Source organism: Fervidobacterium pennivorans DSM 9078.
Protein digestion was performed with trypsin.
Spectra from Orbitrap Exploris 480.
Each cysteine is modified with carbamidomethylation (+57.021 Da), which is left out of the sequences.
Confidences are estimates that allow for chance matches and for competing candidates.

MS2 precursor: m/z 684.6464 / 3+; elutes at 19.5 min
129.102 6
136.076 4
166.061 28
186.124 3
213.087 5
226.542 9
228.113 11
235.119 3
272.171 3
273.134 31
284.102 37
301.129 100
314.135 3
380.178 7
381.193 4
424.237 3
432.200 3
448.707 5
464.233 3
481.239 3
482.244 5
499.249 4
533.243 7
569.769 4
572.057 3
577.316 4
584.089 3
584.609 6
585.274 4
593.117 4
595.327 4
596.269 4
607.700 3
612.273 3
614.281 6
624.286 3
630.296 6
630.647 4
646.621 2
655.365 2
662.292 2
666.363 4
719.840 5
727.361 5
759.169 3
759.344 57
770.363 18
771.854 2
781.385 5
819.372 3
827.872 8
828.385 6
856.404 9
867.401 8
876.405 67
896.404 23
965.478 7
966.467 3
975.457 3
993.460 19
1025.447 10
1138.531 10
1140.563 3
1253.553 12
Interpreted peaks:
  136.08 Imm-Y
  186.12 int GK
  213.09 int PD
  235.12 int HP
  272.17 y2
  273.13 a2
  301.13 b2
  314.14 int PDT
  380.18 y6++
  432.20 y3
  448.71 y7++
  499.25 int PDTGK
  569.77 y9++
  614.28 int PDTGKD
  630.30 y16+++
  662.29 y5
  719.84 y12++
  759.34 y6
  770.36 y13++
  827.87 y14++
  867.40 y15-H2O++
  876.41 y15++
  896.40 y7
  1025.45 y8
  1138.53 y9
  1253.55 y10
Putative peptide: YHPDTGKDLEHPETCPR
Confidence: confident
PTMs: only the fixed ones; Chemical formula: C87H130N26O30S; Theoretical neutral mass: 2050.9167 Da; Precursor error: +0.3 ppm; Share of listed intensity explained: 63%; Bonds covered: 13 of 16; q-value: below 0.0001